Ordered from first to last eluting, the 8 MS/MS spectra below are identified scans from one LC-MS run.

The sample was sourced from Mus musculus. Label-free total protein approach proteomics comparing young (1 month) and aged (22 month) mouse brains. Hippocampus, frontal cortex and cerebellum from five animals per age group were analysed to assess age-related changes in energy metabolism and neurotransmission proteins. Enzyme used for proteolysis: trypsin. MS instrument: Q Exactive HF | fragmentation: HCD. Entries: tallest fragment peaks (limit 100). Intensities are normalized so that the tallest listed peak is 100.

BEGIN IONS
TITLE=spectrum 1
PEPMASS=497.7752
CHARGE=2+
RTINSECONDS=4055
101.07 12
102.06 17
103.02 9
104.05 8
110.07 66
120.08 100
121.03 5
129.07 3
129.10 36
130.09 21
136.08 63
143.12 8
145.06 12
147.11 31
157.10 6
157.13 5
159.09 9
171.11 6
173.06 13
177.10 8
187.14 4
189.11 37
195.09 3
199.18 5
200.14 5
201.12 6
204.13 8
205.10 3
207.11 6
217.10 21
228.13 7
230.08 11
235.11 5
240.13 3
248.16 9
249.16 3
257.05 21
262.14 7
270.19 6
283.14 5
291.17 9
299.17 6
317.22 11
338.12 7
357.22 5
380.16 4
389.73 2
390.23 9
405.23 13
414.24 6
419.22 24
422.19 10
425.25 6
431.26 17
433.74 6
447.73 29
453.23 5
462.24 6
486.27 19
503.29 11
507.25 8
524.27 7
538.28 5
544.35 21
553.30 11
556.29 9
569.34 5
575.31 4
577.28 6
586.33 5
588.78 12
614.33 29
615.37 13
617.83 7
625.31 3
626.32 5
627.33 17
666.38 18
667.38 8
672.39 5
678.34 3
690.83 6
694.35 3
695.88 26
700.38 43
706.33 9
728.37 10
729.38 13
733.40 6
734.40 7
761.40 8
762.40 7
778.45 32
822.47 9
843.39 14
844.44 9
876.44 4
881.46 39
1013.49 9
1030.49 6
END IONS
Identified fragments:
y1: 147.11
y2: 204.13
y3: 317.22
y4: 431.26
y5: 544.35
y7: 778.45
y7++: 389.73
y8: 881.46
b2: 217.10
b3: 380.16
y1-H2O: 129.10
y1-NH3: 130.09
y4-NH3: 414.24
a2: 189.11
int AIN: 299.17
int CYA: 338.12
int YAIN: 462.24
imm(Y): 136.08
Leading candidate: ICYAINLGK
Probability correct: 99%
Alternatives: none close
PTMs: none
Explained intensity: 29%
Bonds covered: 8 of 8
Order not shown by the fragments: none

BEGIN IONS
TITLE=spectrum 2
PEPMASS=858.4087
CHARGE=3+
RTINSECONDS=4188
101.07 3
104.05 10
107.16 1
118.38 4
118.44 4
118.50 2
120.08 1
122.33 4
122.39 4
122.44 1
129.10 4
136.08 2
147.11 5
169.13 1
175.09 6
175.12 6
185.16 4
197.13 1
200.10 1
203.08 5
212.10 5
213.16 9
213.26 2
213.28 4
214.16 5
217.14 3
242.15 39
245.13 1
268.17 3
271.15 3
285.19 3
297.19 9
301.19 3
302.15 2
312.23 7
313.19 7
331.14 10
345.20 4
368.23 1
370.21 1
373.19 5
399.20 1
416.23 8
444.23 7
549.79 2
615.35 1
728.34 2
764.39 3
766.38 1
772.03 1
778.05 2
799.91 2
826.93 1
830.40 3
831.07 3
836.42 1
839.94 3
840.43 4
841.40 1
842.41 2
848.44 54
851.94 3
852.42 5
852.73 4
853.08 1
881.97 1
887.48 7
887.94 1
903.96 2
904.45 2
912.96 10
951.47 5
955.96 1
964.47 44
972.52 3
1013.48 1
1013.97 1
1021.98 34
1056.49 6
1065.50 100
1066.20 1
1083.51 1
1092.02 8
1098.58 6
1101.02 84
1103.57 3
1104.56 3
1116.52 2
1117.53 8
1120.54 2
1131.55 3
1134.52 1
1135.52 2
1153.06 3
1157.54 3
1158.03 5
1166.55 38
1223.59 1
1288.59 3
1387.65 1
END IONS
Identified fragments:
y1: 175.12
y5: 615.35
y8: 972.52
y13++: 764.39
y14++: 799.91
y15++: 848.44
y16++: 912.96
y17++: 964.47
y18++: 1021.98
y19++: 1065.50
y20++: 1101.02
y21++: 1166.55
b3: 242.15
b4: 373.19
b5: 444.23
b22++: 1135.52
y16-H2O++: 903.96
y16-NH3++: 904.45
y17-NH3++: 955.96
y18-NH3++: 1013.48
y19-H2O++: 1056.49
y20-H2O++: 1092.02
y21-H2O++: 1157.54
y21-NH3++: 1158.03
a2: 101.07
a3: 214.16
a4: 345.20
a5: 416.23
precursor-NH3+++: 852.73
int MA-CO: 175.09
int QA: 200.10
int MA: 203.08
int NP: 212.10
int IM-CO: 217.14
int IM: 245.13
int GIM: 302.15
imm(M): 104.05
Leading candidate: AGIMASDCEPALNQAESRNPTLER
Probability correct: 99%
Alternatives: none close
PTMs: none
Explained intensity: 73%
Bonds covered: 13 of 23
Order not shown by the fragments: A1-I3, L12-E16, S17-N19, P20-L22

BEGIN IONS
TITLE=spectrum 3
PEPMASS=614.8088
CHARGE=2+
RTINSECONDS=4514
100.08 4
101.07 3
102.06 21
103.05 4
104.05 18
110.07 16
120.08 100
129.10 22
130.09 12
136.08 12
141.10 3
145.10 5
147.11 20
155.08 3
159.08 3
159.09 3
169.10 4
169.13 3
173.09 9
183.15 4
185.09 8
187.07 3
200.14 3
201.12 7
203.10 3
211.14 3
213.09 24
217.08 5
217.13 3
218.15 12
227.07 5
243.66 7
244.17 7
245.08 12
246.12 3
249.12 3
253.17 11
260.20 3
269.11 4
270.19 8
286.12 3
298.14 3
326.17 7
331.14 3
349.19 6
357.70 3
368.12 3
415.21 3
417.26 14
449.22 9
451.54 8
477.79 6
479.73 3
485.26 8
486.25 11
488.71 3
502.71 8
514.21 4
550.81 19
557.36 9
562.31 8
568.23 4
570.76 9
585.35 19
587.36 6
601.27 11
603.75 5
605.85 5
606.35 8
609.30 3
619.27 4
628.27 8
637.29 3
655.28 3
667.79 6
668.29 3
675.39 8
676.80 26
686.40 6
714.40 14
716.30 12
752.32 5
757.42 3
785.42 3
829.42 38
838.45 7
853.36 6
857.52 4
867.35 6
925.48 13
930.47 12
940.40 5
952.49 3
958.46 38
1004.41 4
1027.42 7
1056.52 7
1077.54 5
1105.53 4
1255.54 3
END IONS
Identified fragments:
y1: 147.11
y5: 449.22
y7: 675.39
y8: 838.45
y9: 925.48
y10: 1056.52
b2: 173.09
y1-H2O: 129.10
y1-NH3: 130.09
b2-H2O: 155.08
b3-H2O: 286.12
a2: 145.10
imm(M): 104.05
imm(Y): 136.08
Leading candidate: ATMSYLLGGGMK
Probability correct: 99%
Alternatives: none close
PTMs: none
Explained intensity: 17%
Bonds covered: 6 of 11
Order not shown by the fragments: A1-T2, G8-M11

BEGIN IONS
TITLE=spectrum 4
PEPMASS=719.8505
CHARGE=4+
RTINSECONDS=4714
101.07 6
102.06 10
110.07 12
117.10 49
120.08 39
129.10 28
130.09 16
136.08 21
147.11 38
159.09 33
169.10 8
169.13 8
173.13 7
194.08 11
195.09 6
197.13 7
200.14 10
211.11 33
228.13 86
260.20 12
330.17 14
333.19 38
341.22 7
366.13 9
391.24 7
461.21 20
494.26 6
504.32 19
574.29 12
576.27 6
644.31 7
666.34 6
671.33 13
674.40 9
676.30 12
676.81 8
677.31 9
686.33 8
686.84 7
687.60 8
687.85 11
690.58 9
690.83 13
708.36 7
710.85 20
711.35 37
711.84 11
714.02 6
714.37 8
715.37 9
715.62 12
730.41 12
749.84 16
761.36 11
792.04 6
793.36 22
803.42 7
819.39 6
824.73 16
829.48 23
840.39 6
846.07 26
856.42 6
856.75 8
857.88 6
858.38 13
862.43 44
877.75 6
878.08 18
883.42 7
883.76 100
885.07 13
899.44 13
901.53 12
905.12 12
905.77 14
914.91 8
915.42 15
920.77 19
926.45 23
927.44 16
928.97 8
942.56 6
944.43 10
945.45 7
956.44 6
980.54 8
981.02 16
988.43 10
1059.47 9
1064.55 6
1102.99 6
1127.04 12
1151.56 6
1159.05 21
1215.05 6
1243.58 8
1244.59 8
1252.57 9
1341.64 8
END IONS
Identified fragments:
y1: 147.11
y2: 333.19
y4: 576.27
y5: 677.31
y11++: 676.30
y12++: 749.84
y13++: 793.36
y14++: 857.88
y15++: 914.91
y16++: 988.43
y20+++: 846.07
y21+++: 883.76
y22+++: 926.45
b2: 228.13
b3: 341.22
b7: 901.53
y1-H2O: 129.10
y1-NH3: 130.09
y5-H2O++: 330.17
y11-CH4SO++: 644.31
y13-CH4SO++: 761.36
y16-CH4SO++: 956.44
b2-NH3: 211.11
a2: 200.14
imm(Q): 101.07
imm(E): 102.06
imm(F): 120.08
imm(Y): 136.08
imm(W): 159.09
Leading candidate: VQLYRIQFNESFAEM[Oxidation]NRGTNEWK
Probability correct: 99%
Alternatives: none close
PTMs: oxidation on M15
Explained intensity: 44%
Bonds covered: 13 of 22
Order not shown by the fragments: Y4-Q7, A13-G18, N20-E21

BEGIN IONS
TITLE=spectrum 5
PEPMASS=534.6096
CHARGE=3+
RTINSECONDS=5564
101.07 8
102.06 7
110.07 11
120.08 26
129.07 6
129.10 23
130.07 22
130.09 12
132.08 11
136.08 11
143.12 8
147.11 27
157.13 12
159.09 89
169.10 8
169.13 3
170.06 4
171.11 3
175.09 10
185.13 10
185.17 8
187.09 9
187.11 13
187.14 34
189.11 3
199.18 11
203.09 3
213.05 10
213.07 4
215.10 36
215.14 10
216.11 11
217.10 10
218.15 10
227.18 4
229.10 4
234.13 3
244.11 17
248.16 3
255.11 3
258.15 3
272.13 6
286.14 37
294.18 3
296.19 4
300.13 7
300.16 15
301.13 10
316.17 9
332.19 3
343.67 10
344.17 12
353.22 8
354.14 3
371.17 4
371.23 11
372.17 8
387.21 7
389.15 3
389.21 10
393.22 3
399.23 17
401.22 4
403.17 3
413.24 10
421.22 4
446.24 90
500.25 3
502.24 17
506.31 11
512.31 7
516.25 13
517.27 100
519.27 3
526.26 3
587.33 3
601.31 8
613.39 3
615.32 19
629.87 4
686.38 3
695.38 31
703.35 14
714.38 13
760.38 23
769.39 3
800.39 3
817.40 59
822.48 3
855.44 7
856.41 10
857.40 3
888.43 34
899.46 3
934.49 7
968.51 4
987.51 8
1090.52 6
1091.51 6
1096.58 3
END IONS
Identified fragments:
y1: 147.11
y2: 218.15
y3: 332.19
y4: 389.21
y5: 446.24
y6: 517.27
y7: 703.35
y8: 760.38
y9: 817.40
y10: 888.43
y11: 987.51
y12: 1090.52
b2: 215.10
b3: 286.14
b4: 399.23
b5: 512.31
b6: 615.32
b7: 714.38
b10: 899.46
y1-H2O: 129.10
y1-NH3: 130.09
y6-NH3: 500.25
y7-NH3++: 343.67
a2: 187.11
a3: 258.15
a4: 371.23
int AG-CO: 101.07
int AG: 129.07
int VA-CO: 143.12
int AI-CO: 157.13
int VA: 171.11
int CV-CO: 175.09
int AI: 185.13
int LC-CO: 189.11
int IL-CO: 199.18
int CV: 203.09
int GW-CO: 216.11
int LC: 217.10
int IL: 227.18
int GGN: 229.10
int GW: 244.11
int GGW: 301.13
int LCV: 316.17
int AGGW: 372.17
int LCVA: 387.21
int AILC: 401.22
int DAIL: 413.24
imm(W): 159.09
y12 isotope: 1091.51
Leading candidate: VDAILCVAGGWAGGNAK
Probability correct: 99%
Alternatives: none close
PTMs: none
Explained intensity: 68%
Bonds covered: 15 of 16
Order not shown by the fragments: V1-D2

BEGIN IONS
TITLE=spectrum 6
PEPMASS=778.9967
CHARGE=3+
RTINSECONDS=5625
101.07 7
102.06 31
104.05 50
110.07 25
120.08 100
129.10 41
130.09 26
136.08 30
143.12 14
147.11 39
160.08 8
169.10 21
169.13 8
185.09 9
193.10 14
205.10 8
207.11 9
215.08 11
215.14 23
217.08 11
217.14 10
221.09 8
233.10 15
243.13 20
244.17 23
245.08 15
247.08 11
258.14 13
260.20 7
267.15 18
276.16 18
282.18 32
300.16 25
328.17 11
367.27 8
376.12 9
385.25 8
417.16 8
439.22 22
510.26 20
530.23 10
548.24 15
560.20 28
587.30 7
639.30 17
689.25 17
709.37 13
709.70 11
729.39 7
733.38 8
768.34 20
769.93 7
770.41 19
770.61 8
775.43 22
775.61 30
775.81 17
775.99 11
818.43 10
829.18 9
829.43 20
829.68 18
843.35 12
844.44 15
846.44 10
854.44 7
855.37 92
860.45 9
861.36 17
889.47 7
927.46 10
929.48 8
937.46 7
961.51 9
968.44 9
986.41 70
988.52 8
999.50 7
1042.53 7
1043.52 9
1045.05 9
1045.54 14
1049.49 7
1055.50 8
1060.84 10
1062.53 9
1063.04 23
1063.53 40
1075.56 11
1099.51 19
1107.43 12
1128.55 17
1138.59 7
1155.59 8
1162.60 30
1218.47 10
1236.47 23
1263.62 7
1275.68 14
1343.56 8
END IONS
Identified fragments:
y1: 147.11
y2: 276.16
y3: 439.22
y4: 510.26
y5: 639.30
y6: 768.34
y7: 855.37
y8: 986.41
y11: 1343.56
b2: 233.10
b5: 548.24
b8: 861.36
b10: 1107.43
b11: 1236.47
y1-H2O: 129.10
y1-NH3: 130.09
y2-H2O: 258.14
b2-H2O: 215.08
b3-H2O: 328.17
b5-H2O: 530.23
b8-H2O: 843.35
b11-H2O: 1218.47
a2: 205.10
int EMD: 376.12
int SEEA: 417.16
int PSEMD: 560.20
int PSEMDE: 689.25
imm(E): 102.06
imm(M): 104.05
imm(Y): 136.08
Leading candidate: MTLSDPSEMDELMSEEAYEK
Probability correct: 99%
Alternatives: none close
PTMs: none
Explained intensity: 41%
Bonds covered: 14 of 19
Order not shown by the fragments: M1-T2, L3-D5, P6-E8

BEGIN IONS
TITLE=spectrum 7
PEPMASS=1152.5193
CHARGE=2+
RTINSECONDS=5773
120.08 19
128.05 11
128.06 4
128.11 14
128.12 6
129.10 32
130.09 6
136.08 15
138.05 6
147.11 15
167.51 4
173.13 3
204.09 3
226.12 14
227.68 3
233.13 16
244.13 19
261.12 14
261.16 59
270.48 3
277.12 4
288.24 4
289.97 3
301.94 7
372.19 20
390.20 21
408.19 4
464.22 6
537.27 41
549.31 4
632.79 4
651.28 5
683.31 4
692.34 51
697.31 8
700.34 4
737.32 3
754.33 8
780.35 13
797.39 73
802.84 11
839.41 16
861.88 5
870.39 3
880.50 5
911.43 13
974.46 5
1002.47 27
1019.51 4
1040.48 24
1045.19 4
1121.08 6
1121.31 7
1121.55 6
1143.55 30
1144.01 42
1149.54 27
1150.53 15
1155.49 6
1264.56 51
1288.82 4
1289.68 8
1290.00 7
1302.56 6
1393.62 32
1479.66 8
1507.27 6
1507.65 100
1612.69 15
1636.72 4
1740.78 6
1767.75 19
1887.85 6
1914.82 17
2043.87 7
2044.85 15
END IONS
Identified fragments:
y1: 147.11
y2: 261.16
y3: 390.20
y4: 537.27
y5: 700.34
y6: 797.39
y7: 911.43
y8: 1040.48
y9: 1155.49
y10: 1302.56
y12: 1612.69
b4: 464.22
b6: 692.34
b7: 839.41
b8: 1002.47
b9: 1149.54
b10: 1264.56
b10++: 632.79
b11: 1393.62
b11++: 697.31
b12: 1507.65
b12++: 754.33
b13++: 802.84
b14: 1767.75
b15: 1914.82
b16: 2043.87
y1-H2O: 129.10
y1-NH3: 130.09
y2-NH3: 244.13
y3-H2O: 372.19
y5-NH3: 683.31
y6-NH3: 780.35
a12: 1479.66
precursor-NH3++: 1144.01
int PY-CO: 233.13
int PY: 261.12
int FE: 277.12
int PYF: 408.19
int PYFEN: 651.28
imm(F): 120.08
imm(Y): 136.08
Leading candidate: SGYRIDFYFDENPYFENK
Probability correct: 99%
Alternatives: none close
PTMs: none
Explained intensity: 79%
Bonds covered: 13 of 17
Order not shown by the fragments: S1-R4, I5-D6

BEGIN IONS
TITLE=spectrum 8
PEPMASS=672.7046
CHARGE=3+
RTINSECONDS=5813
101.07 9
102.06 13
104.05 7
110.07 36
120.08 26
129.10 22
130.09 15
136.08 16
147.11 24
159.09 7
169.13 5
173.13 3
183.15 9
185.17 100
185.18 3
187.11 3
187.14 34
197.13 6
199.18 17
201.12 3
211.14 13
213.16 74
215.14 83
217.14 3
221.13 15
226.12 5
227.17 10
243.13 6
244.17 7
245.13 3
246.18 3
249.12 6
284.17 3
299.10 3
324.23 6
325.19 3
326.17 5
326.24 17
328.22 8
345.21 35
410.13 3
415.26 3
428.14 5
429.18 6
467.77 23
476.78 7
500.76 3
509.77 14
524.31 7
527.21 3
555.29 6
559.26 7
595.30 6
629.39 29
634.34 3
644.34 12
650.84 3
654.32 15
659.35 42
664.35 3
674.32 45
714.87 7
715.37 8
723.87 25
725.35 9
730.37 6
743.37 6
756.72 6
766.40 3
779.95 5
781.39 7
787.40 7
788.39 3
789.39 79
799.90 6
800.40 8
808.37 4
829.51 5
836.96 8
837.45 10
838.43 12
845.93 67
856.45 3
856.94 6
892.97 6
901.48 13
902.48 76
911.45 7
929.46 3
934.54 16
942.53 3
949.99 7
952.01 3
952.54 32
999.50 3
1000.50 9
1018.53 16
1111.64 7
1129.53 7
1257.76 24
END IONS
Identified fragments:
y1: 147.11
y7: 829.51
y7++: 415.26
y11++: 659.35
y12++: 723.87
y13++: 789.39
y14++: 845.93
y15++: 902.48
y16++: 952.01
b2: 213.16
b3: 326.24
y1-H2O: 129.10
y1-NH3: 130.09
y2-NH3: 187.11
y11-NH3++: 650.84
y12-H2O++: 714.87
a2: 185.17
int IL-CO: 199.18
int LM-CO: 217.14
int IL: 227.17
int LM: 245.13
imm(E): 102.06
imm(M): 104.05
imm(F): 120.08
y12-H2O++ isotope: 715.37
Leading candidate: LVILMEPFEDALRERGK
Probability correct: 99%
Alternatives: none close
PTMs: none
Explained intensity: 45%
Bonds covered: 8 of 16
Order not shown by the fragments: P7-D10, A11-G16